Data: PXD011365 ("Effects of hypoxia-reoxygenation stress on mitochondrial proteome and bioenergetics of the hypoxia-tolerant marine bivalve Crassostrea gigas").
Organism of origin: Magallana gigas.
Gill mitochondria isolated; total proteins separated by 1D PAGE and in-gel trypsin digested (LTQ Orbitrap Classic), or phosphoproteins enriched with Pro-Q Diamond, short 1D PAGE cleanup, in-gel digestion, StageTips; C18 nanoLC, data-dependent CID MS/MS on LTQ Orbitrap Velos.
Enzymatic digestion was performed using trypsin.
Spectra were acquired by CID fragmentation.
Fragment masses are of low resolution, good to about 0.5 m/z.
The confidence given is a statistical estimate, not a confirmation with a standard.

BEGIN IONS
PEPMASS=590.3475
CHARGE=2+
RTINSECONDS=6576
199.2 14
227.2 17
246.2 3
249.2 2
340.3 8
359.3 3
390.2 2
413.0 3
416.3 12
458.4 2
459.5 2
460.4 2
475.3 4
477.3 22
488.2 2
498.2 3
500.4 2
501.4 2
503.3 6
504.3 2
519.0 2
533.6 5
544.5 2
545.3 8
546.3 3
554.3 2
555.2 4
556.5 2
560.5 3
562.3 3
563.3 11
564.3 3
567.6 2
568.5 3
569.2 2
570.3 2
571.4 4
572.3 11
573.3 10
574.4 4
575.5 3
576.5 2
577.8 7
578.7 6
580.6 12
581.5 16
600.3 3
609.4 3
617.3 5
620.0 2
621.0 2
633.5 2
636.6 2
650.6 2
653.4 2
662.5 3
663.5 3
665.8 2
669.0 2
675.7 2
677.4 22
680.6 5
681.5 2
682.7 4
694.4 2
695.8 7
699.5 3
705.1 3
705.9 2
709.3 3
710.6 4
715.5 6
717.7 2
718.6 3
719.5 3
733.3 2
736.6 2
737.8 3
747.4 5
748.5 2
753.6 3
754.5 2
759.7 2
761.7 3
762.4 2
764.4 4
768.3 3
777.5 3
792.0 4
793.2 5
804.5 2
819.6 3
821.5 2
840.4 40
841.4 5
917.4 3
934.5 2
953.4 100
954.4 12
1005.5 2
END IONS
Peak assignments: 246.2 y2 +AR, 359.3 y3 +L, 416.3 y4 +G, 563.3 y5 +F, 677.4 y6 +N, 840.4 y7 +Y, 953.4 y8 +L, 477.3 y8^2, 227.2 b2 +II, 340.3 b3 +L, 503.3 b4 +Y, 617.3 b5 +N, 764.4 b6 +F, 821.5 b7 +G, 934.5 b8 +L, 1005.5 b9 +A, 600.3 b5-NH3, 747.4 b6-NH3, 199.2 a2, 475.3 a4, 581.5 prec-H2O^2, 504.3 b4 13C, 564.3 y5 13C, 748.5 b6-NH3 13C, 841.4 y7 13C, 954.4 y8 13C
Putative peptide: IILYNFGLAR
Match confidence: confident, 99%
PTMs: none | Precursor error: -0.6 ppm | Matched intensity: 58% | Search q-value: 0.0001 | Source protein: Methyltransferase FkbM domain-containing protein (CGI_10006333, K1PVI5) | Protein positions: 222-231 | Protein's organism: Magallana gigas | Observed mass: 1178.680 Da | Stretches of unproven order: none